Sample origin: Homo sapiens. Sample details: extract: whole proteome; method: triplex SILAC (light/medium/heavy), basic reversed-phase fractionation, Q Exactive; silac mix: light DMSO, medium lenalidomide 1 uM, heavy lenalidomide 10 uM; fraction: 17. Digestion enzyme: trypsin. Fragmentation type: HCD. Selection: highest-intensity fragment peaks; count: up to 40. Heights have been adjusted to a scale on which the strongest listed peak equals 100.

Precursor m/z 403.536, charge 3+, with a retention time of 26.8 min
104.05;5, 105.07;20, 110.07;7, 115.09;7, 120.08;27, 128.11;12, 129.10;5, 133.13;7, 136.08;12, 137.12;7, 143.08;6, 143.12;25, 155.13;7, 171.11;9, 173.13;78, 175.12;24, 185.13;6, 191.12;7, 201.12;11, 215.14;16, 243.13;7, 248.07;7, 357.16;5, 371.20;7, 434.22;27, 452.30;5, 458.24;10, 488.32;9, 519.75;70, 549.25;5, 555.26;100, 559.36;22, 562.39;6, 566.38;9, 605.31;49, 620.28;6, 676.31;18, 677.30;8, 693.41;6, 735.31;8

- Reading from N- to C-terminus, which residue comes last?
  Arginine, written R.

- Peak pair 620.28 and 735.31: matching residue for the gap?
  The difference is 115.03, which corresponds to aspartate (D), residue mass 115.03.

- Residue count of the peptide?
  10 amino acid residues.

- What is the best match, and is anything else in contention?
  * VAFRDADMQR	0.99

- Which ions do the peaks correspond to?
  y1 = 175.12; y3 = 434.22; y4 = 549.25; y5 = 620.28; y6 = 735.31; y8^2 = 519.75; y9^2 = 555.26; b2 = 171.11; a2 = 143.12; Imm-M = 104.05; Imm-F = 120.08

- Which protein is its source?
  Cytoplasmic 60S subunit biogenesis factor ZNF622 (ZNF622, Q969S3), residues 11 to 20.